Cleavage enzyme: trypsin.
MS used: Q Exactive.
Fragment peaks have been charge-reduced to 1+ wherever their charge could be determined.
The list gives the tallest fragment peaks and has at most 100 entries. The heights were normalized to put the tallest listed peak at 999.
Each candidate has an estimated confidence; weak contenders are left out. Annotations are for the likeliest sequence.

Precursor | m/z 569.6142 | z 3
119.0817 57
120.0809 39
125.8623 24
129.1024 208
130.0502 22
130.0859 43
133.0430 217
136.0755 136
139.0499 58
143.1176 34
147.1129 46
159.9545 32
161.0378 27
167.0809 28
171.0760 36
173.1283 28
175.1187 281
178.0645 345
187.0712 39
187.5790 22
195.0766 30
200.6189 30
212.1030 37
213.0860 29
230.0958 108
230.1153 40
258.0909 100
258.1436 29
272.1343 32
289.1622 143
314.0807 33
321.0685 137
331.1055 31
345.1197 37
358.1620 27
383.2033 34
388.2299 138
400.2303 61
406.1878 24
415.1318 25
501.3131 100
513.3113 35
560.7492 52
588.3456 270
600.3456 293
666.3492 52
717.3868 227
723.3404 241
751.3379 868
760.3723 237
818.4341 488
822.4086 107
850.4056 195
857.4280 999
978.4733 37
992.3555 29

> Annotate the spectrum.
[(857.4280, "y7"), (751.3379, "b7"), (600.3456, "y5"), (175.1187, "y1"), (723.3404, "a7"), (760.3723, "y6"), (133.0430, "imm C(cam)"), (850.4056, "b8"), (230.0958, "internal PC[Carbamidomethyl]-CO"), (822.4086, "a8"), (258.0909, "internal PC[Carbamidomethyl]"), (400.2303, "y3"), (120.0809, "imm F"), (345.1197, "internal PC[Carbamidomethyl]S"), (513.3113, "y4"), (383.2033, "y3-NH3"), (200.6189, "y3²⁺")]

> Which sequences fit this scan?
FRGSSSEVPC[Carbamidomethyl]SLPQR
Posterior probability: 99%

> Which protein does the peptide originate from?
Reticulon-4 receptor (RTN4R, Q9BZR6), residues 278 to 292.

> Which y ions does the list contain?
y1, y3, y4, y5, y6 and y7.

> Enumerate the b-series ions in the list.
b7 and b8.

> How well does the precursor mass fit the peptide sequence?
With a calculated m/z of 569.6141, the error comes to +0.1 ppm.